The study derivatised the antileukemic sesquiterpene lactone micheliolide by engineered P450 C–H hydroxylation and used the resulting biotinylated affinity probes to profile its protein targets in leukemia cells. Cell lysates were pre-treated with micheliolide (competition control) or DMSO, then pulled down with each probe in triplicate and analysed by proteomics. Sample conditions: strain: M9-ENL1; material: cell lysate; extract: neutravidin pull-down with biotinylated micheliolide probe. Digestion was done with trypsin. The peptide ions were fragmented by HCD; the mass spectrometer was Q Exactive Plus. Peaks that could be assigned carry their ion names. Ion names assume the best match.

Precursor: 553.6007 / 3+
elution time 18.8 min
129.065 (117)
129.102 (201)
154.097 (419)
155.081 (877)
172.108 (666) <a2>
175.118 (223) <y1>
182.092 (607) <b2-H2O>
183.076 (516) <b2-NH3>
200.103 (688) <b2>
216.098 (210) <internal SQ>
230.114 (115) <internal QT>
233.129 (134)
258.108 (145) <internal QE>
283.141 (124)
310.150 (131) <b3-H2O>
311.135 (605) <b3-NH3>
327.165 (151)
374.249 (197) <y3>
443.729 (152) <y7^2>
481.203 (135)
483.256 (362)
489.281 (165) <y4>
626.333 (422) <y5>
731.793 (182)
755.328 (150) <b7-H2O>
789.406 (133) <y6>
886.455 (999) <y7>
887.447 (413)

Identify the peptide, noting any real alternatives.
QAQTSQEPYHDKAR
Posterior probability: 99%

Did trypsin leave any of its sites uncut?
1, namely after K12.

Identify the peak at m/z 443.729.
The annotation at m/z 443.729 is y7^2, which stands for the last 7 residues (PYHDKAR), charge 2+.